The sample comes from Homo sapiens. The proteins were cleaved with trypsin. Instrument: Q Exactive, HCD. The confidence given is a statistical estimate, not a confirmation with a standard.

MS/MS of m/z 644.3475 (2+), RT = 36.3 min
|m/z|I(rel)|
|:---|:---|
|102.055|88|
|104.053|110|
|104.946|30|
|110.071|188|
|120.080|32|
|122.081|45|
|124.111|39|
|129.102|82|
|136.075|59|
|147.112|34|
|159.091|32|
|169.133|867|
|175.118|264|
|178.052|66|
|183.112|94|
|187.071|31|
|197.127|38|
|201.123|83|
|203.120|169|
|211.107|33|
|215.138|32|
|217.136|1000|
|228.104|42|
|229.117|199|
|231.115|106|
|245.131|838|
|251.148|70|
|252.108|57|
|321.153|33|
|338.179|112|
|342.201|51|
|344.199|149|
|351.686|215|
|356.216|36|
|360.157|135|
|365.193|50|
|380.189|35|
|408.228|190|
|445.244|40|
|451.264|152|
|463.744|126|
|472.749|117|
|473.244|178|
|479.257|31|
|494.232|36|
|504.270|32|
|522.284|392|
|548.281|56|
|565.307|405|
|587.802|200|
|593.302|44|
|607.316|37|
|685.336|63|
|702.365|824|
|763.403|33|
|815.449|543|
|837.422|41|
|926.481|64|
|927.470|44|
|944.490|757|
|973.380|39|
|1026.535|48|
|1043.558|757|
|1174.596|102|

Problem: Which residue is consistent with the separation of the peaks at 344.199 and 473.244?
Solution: The separation is 129.045, consistent with glutamate (E) at residue mass 129.043.

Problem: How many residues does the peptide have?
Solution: It has 10 residues.

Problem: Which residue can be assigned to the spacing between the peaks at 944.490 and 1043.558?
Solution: Observed 99.068, residue mass 99.068, matched to valine (V).

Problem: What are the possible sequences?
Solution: LMVELHNLYR
How sure: 0.99

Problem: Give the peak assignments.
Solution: a2 217.136; b2 245.131; y5 702.365; y7 944.490; y8 1043.558; y6 815.449; y4 565.307; y8^2+ 522.284; y1 175.118; y5^2+ 351.686; y9^2+ 587.802; VE internal 229.117; y6^2+ 408.228; Imm-H 110.071; b4 473.244; MV-CO internal 203.120; y3 451.264; b3 344.199; MVE internal 360.157; y7-H2O^2+ 463.744; y7^2+ 472.749; y2 338.179; Imm-M 104.053; MV internal 231.115; y9 1174.596; Imm-E 102.055; VE-CO internal 201.123; LH internal 251.148; y7-H2O 926.481; y5-NH3 685.336; Imm-Y 136.075; HN internal 252.108; y4-NH3 548.281; VEL internal 342.201; LHN internal 365.193; y8-NH3 1026.535; y7-NH3 927.470; b7 837.422; a4 445.244; ELHN internal 494.232; ELH internal 380.189; y2-NH3 321.153; VE-H2O internal 211.107; VELH internal 479.257

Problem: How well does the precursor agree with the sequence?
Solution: Taking 644.3475 as the calculated m/z, the error equals -0.1 ppm.

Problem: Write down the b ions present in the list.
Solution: b2, b3, b4 and b7.

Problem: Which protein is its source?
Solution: Peptidase inhibitor 16 (PI16, Q6UXB8), residues 35 to 44.